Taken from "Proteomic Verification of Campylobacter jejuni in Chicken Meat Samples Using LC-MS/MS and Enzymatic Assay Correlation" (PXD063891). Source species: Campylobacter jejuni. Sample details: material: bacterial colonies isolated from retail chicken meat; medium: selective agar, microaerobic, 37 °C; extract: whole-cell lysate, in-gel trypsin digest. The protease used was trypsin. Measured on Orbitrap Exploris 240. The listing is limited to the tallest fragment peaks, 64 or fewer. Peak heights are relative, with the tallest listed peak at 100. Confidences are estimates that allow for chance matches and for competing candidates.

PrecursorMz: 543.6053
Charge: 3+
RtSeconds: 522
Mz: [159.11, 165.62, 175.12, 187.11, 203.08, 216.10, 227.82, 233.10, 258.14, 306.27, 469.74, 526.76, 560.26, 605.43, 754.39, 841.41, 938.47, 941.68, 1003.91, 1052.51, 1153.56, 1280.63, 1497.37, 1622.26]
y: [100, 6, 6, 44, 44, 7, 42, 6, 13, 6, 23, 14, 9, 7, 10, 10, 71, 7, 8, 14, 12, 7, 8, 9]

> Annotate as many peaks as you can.
175.12 [y1+], 754.39 [y6+], 841.41 [y7+], 938.47 [y8+], 469.74 [y8++], 1052.51 [y9+], 526.76 [y9++], 1153.56 [y10+], 187.11 [b2+], 258.14 [b3+], 159.11 [a2+], 216.10 [internal-TN]

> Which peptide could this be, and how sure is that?
SVAAFTNPSSNSYKR
Conf.: 0.99

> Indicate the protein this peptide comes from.
Glutamine synthetase (glnA, A0A5T1D121), residues 314 to 328 (shared; other genes: 2).